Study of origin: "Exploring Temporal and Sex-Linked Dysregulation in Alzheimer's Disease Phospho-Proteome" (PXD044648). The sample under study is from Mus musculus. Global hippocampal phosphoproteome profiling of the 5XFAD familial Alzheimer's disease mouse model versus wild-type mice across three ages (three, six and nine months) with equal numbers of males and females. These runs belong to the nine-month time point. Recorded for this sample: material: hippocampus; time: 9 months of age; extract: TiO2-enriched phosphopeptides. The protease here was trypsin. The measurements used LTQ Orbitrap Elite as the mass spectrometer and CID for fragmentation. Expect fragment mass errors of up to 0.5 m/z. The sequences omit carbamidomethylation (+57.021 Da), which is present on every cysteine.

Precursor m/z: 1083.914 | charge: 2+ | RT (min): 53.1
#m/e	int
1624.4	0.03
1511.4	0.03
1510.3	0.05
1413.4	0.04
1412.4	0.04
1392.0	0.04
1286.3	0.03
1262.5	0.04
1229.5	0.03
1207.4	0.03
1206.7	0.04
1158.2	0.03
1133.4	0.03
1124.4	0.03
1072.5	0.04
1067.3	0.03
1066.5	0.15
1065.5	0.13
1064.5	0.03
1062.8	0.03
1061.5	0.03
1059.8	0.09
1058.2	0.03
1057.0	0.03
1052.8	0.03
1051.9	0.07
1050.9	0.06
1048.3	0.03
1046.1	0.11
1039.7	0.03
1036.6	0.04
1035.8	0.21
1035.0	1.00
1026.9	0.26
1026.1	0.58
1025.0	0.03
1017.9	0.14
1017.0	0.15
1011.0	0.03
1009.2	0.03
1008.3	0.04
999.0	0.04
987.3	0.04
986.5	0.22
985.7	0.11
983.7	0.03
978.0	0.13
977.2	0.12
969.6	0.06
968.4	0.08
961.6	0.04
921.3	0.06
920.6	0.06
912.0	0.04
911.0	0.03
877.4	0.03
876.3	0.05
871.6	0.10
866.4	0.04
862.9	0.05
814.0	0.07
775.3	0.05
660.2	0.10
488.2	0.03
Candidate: EVVDTLS[Phospho]NGS[Phospho]ETDGDDTPR
Assignment confidence: 0.70
Lower-ranked matches: EVVDT[Phospho]LSNGS[Phospho]ETDGDDTPR - 0.10; EVVDTLS[Phospho]NGSET[Phospho]DGDDTPR - 0.10
The site of the modification is ambiguous.
Taxon: Mus musculus
Observed mass: 2165.813 Da
Peak identities (first sequence): 1035.0 (precursor-H3PO4++) | 977.2 (b9-H2O+) | 660.2 (y6+) | 871.6 (y16-H3PO4++) | 775.3 (y7+) | 876.3 (y8+) | 1510.3 (y13+) | 862.9 (y15++) | 1412.4 (y13-H3PO4+) | 1413.4 (y13-H3PO4+ 13C) | 1229.5 (y11+) | 1511.4 (y13+ 13C) | 488.2 (y4+) | 877.4 (y8+ 13C) | 1064.5 (b10-H3PO4+)